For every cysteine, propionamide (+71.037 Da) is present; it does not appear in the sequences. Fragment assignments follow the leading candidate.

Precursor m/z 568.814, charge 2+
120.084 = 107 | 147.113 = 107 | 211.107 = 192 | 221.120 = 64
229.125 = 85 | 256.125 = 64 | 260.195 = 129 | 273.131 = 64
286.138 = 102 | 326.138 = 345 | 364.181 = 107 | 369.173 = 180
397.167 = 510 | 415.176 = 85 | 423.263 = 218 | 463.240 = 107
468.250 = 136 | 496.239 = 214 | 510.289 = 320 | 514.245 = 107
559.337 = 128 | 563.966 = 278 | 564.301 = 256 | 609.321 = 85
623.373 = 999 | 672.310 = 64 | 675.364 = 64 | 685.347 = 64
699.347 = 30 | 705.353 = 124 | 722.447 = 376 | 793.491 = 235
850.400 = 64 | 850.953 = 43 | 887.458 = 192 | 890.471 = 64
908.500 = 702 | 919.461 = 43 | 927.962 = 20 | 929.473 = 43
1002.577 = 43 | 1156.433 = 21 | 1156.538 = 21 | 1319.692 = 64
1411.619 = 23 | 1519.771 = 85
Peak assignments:
147.113  y1+
260.195  y2+
423.263  y3+
510.289  y4+
623.373  y5+
722.447  y6+
793.491  y7+
908.500  y8+
415.176  b4+
514.245  b5+
211.107  b2-H2O+
326.138  b3-H2O+
397.167  b4-H2O+
496.239  b5-H2O+
609.321  b6-H2O+
286.138  VDA internal
ID: EVDAVLSYLK
How sure: 99%
Alternatives: none found
PTMs: none | Chemical formula: C52H85N11O17 | Share of listed intensity explained: 64% | Bonds covered: 8 of 9 | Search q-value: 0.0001 | Measured neutral mass: 1135.613 Da

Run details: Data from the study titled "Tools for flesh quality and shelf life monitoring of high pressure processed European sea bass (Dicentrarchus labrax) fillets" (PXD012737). Material from Dicentrarchus labrax was analysed. Sample conditions: run type: pooled QC. Peptides were produced with trypsin as the protease. The data come from TripleTOF 5600.